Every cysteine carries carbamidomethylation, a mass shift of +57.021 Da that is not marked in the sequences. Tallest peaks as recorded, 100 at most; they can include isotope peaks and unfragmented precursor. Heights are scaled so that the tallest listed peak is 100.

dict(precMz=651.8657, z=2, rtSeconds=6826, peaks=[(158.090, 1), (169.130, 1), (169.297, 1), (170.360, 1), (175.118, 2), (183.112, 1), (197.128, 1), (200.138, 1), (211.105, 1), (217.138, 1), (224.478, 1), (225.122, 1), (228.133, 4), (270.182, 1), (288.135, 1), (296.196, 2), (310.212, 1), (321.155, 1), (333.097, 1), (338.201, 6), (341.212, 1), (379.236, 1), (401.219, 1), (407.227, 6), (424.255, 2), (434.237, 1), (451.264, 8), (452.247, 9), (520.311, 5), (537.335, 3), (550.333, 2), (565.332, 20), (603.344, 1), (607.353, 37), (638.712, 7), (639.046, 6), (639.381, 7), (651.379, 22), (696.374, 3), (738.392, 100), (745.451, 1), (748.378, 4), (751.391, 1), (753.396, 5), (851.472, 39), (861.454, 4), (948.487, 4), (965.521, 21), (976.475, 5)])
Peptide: [Gln->pyro-Glu]-QLLNIMGVIYR
Conf.: confident
PTMs: cyclisation to pyroglutamate on the N-terminus
Formula: C60H99N15O15S
Explained intensity: 77%
Cleavages seen: 8 of 10
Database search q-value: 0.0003
Matched peaks: 158.09 y1-NH3+, 175.12 y1+, 197.13 a2+, 200.14 int LN-CO, 225.12 b2+, 228.13 int LN, 270.18 int GVI, 288.14 int MGV, 310.21 a3+, 321.16 y2-NH3+, 401.22 int IMGV, 424.26 a4+, 434.24 b4-H2O+, 451.26 y3+, 452.25 b4+, 537.34 a5+, 550.33 y4+, 565.33 b5+, 607.35 y5+, 696.37 b6+, 738.39 y6+, 753.40 b7+, 851.47 y7+, 948.49 y8-NH3+, 965.52 y8+

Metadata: The material is from Physcomitrium patens. Proteins were proteolysed with trypsin. Spectra were acquired on LTQ Orbitrap Velos.